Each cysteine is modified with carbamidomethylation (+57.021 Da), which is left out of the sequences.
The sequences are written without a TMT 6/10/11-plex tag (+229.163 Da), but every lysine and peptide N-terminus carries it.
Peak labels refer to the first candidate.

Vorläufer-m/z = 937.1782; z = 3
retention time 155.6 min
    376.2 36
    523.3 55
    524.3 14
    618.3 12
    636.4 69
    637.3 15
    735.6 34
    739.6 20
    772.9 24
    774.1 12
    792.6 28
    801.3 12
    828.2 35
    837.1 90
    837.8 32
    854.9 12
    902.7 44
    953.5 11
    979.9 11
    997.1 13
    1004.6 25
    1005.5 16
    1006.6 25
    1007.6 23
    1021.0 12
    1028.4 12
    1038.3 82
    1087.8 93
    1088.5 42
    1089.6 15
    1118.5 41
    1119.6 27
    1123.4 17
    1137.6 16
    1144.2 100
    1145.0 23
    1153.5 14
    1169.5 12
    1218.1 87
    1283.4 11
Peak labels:
376.2	y1
523.3	y2
636.4	y3
735.6	y4
1006.6	y7
1137.6	y8
1004.6	b7
1118.5	b8
772.9	b12++
801.3	b13++
837.1	b14++
902.7	b15++
1038.3	b18++
1087.8	b19++
1144.2	b20++
1218.1	b21++
618.3	y3-H2O
792.6	b13-H2O++
828.2	b14-H2O++
524.3	y2 iso1
637.3	y3 iso1
1005.5	b7 iso1
Proposed peptide: YADLLQANPLDTGAMGDVVIFK
Confidence in the match: 0.90
Alternative assignments: -
Chemical formula: C122[13C]8H207N27[15N]2O37S; Monoisotopic mass: 2808.5137 Da; Error: -0.3 ppm; Share of listed intensity explained: 75%; Taxon: Homo sapiens; Measured neutral mass: 2808.513 Da; Stretches of unproven order: Y1-A7, P9-T12, G16-V18

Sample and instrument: The sample was sourced from Homo sapiens. Experimental condition: fraction: 18. Digestion protease: trypsin. Tandem mass spectra were obtained on Orbitrap Fusion Lumos by means of CID fragmentation. Fragment m/z values are accurate only to about 0.5.